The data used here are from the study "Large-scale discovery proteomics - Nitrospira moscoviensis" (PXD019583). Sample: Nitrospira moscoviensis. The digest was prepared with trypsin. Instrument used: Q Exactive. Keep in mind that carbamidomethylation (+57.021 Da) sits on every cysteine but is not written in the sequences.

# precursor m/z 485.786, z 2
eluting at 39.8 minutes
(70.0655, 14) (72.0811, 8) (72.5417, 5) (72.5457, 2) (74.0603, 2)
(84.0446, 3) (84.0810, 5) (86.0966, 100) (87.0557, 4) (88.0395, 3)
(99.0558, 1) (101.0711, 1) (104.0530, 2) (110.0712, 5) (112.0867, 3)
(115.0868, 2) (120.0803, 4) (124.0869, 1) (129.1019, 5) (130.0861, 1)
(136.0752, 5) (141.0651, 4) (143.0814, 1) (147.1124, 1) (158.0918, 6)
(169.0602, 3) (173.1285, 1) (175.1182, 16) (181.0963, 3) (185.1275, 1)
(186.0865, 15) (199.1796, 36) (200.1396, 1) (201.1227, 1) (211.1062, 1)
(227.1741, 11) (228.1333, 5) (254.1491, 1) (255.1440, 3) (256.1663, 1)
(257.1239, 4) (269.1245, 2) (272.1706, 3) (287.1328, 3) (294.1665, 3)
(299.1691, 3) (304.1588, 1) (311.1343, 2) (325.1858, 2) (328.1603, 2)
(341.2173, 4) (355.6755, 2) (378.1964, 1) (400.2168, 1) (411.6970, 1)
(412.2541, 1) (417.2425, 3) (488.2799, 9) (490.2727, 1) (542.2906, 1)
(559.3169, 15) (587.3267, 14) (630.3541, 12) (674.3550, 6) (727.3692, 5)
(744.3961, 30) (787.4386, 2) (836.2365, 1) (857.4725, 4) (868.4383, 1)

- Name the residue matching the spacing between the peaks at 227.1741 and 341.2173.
  Difference 114.0432, in line with asparagine (N) (residue mass 114.0429).

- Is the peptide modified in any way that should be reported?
  None to report.

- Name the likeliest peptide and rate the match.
  LLNAAALER, 99%

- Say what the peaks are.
  84.0446 = Imm-E-H2O, 86.0966 = Imm-L/I, 87.0557 = Imm-N, 112.0867 = Imm-R-NH3, 115.0868 = internal AA-CO, 143.0814 = internal AA, 158.0918 = y(1)-NH3, 175.1182 = y(1), 185.1275 = internal AL, 199.1796 = a(2), 200.1396 = internal LN-CO, 227.1741 = b(2), 228.1333 = internal LN, 256.1663 = internal AAL, 257.1239 = internal NAA, 287.1328 = y(2)-NH3, 304.1588 = y(2), 328.1603 = internal NAAA, 341.2173 = b(3), 400.2168 = y(3)-NH3, 412.2541 = b(4), 417.2425 = y(3), 488.2799 = y(4), 542.2906 = y(5)-NH3, 559.3169 = y(5), 630.3541 = y(6), 727.3692 = y(7)-NH3, 744.3961 = y(7), 857.4725 = y(8)
Looks chimeric with: ANLSPFAPR, 2+, precursor 486.76. Ions: 186.0865 = b(2), 272.1706 = y(2), 299.1691 = b(3), 490.2727 = y(4), 587.3267 = y(5), 674.3550 = y(6), 787.4386 = y(7)